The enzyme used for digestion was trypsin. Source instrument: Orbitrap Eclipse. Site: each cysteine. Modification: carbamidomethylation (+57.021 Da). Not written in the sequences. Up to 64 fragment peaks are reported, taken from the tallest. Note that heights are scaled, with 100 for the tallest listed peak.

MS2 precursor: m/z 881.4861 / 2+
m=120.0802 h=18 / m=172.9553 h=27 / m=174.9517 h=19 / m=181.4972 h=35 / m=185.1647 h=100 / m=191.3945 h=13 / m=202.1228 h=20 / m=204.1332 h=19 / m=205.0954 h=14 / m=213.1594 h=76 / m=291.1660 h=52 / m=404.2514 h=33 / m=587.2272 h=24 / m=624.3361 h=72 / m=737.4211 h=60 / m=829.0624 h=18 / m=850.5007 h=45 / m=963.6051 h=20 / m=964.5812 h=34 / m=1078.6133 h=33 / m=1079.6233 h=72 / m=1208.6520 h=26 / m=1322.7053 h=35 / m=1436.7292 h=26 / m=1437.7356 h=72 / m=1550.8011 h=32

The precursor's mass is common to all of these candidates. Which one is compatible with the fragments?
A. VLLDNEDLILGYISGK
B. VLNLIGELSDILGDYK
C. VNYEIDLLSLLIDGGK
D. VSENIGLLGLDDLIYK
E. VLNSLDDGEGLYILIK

A (VLLDNEDLILGYISGK).

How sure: 99%
Peak annotations: 185.1647 a2, 204.1332 y2, 213.1594 b2, 291.1660 y3, 404.2514 y4, 624.3361 y6, 737.4211 y7, 850.5007 y8, 1078.6133 y10, 1436.7292 y13